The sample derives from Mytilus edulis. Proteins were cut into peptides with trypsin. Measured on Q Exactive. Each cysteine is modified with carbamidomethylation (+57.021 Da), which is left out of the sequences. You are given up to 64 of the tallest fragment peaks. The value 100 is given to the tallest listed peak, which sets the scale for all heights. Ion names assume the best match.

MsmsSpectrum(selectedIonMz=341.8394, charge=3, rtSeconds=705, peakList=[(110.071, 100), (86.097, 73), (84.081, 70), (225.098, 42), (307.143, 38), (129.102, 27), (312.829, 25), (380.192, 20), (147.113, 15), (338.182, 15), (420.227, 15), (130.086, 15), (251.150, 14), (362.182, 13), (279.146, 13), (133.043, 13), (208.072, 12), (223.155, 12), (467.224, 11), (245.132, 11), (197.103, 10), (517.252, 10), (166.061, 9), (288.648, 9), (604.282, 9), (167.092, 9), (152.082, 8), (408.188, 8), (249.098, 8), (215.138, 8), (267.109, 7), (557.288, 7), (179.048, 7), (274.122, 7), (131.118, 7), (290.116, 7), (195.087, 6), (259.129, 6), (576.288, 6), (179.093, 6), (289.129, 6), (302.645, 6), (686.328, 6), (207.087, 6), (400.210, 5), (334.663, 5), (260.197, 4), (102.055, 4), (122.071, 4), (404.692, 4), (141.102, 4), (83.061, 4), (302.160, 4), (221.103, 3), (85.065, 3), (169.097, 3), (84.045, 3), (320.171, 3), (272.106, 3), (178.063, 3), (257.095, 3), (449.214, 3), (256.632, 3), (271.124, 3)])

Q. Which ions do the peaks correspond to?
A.
- y1 +K, 147.113
- y2 +C, 307.143
- y3 +I, 420.227
- y4 +H, 557.288
- y4²⁺, 279.146
- y5 +E, 686.328
- y6²⁺ +L, 400.210
- y7³⁺ +H, 312.829
- b2 +SH, 225.098
- b3 +L, 338.182
- b4 +E, 467.224
- b5 +H, 604.282
- b5²⁺, 302.645
- y1-H2O, 129.102
- y1-NH3, 130.086
- y2-NH3, 290.116
- y5-H2O²⁺, 334.663
- b2-H2O, 207.087
- b3-H2O, 320.171
- b4-H2O, 449.214
- a2, 197.103
- a5, 576.288
- internal-HL-CO, 223.155
- internal-EH-H2O, 249.098
- internal-HL, 251.150
- internal-EH, 267.109
- internal-IC, 274.122
- internal-HLE-H2O, 362.182
- internal-HLE, 380.192
- internal-HLEH, 517.252
- imm E-H2O, 84.045
- imm K-NH3, 84.081
- imm L/I, 86.097
- imm E, 102.055
- imm H, 110.071
- imm C(cam), 133.043

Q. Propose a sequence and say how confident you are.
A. SHLEHICK
Probability: 0.99